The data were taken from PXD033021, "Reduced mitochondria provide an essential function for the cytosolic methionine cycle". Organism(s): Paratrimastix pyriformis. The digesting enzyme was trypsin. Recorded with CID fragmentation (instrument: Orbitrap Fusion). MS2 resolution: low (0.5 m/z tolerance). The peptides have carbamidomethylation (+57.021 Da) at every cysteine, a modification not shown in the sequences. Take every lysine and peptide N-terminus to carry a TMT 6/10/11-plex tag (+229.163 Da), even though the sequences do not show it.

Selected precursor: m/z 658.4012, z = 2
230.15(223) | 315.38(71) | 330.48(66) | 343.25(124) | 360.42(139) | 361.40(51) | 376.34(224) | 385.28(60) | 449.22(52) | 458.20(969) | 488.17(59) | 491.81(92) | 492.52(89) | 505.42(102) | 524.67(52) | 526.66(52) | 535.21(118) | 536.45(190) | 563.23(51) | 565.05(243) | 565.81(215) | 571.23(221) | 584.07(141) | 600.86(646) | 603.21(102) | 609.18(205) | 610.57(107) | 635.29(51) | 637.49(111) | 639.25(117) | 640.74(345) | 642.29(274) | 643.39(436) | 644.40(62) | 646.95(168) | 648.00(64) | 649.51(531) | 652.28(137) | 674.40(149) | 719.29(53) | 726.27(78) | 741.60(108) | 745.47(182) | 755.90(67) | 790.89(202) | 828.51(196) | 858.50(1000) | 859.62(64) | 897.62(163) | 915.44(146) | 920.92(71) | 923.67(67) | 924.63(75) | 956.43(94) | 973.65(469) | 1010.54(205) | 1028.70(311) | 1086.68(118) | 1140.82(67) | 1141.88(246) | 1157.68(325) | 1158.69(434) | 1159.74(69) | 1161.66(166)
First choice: LDLAWSLLR
Confidence: very strong, 99%
Mods: only the fixed ones
Monoisotopic mass: 1314.7863 Da
Precursor mass error: +1.2 ppm
Intensity explained: 45%
Species: Paratrimastix pyriformis
Measured neutral mass: 1314.788 Da
Residues whose order the peaks leave open: none
Peak annotations:
  315.38 a_1
  343.25 b_1
  458.20 b_2
  488.17 y_4
  571.23 b_3
  642.29 b_4
  649.51 parent-H2O++
  674.40 y_5
  745.47 y_6
  828.51 b_5
  858.50 y_7
  859.62 y_7 isotope
  897.62 b_6-H2O
  915.44 b_6
  973.65 y_8
  1010.54 b_7-H2O
  1028.70 b_7
  1141.88 b_8